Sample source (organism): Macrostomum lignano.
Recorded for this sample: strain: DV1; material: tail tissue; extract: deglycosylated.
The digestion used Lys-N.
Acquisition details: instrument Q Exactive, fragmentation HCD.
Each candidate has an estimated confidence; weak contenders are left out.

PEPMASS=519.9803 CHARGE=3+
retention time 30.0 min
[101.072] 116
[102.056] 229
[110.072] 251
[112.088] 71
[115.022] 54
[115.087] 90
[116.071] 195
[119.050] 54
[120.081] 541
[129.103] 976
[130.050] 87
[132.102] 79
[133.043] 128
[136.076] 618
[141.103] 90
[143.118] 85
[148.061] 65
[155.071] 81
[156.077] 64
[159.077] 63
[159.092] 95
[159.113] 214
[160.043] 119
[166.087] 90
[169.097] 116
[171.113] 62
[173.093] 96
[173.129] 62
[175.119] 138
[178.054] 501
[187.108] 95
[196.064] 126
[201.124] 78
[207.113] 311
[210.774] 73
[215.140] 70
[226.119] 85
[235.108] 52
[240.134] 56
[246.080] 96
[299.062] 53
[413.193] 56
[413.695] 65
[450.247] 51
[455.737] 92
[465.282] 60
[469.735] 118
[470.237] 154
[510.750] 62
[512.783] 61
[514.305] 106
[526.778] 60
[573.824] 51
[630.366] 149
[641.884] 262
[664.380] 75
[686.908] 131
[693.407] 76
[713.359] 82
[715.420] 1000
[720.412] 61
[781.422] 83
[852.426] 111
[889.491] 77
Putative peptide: KGILRTPQTIQRF, 0.99
PTMs: none | Elemental formula: C70H120N22O18 | Calculated monoisotopic mass: 1556.9151 Da | Precursor error: +2.5 ppm | Matched intensity: 28% | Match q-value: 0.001
Peak annotations: {"101.072": "immonium Q", "112.088": "immonium R-NH3", "120.081": "immonium F", "141.103": "b3-H2O(2+)", "166.087": "y1", "169.097": "b2-NH3", "450.247": "y3", "514.305": "precursor-NH3(3+)", "573.824": "y9(2+)", "630.366": "y10(2+)", "664.380": "y5", "686.908": "y11(2+)", "715.420": "y12(2+)", "889.491": "y7"}